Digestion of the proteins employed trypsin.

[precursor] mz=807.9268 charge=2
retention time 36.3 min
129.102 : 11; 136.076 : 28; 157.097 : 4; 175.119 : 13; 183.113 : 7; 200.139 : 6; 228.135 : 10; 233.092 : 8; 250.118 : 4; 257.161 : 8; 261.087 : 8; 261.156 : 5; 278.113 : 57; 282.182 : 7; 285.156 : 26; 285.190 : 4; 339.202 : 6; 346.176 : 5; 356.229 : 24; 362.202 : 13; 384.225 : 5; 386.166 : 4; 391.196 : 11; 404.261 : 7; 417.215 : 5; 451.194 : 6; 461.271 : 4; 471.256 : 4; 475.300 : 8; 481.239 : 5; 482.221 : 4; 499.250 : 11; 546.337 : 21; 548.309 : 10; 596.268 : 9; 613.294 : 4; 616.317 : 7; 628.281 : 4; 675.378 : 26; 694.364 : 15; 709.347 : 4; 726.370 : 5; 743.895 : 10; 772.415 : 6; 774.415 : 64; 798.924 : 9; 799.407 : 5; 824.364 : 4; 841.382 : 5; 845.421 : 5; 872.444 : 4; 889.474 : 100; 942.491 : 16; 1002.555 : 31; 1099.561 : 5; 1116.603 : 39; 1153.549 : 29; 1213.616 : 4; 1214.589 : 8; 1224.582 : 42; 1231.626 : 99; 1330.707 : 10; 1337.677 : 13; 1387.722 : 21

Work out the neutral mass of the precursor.
A neutral mass of 1613.839 Da follows from (m/z − 1.00728) × 2.

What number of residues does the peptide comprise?
16 residues in total.

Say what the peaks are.
129.102 [int. GV-28]; 157.097 [int. GV]; 175.119 [y1]; 200.139 [a3]; 228.135 [b3]; 257.161 [a4]; 285.156 [b4]; 356.229 [a5]; 384.225 [b5]; 386.166 [int. GVDN]; 404.261 [y3]; 471.256 [a6]; 475.300 [y4]; 481.239 [b6-18]; 499.250 [b6]; 546.337 [y5]; 596.268 [b7-17]; 613.294 [b7]; 616.317 [y11^2]; 675.378 [y6]; 694.364 [y13^2]; 709.347 [b8-17]; 726.370 [b8]; 743.895 [y14^2]; 772.415 [y15^2]; 798.924 [precursor-18^2]; 799.407 [precursor-17^2]; 872.444 [y8-17]; 889.474 [y8]; 1002.555 [y9]; 1099.561 [y10-17]; 1116.603 [y10]; 1213.616 [y11-18]; 1214.589 [y11-17]; 1231.626 [y11]; 1330.707 [y12]; 1387.722 [y13]

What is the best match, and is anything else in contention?
AGVGVDNIDVEAATKR
How sure: confident
Other candidates: n/a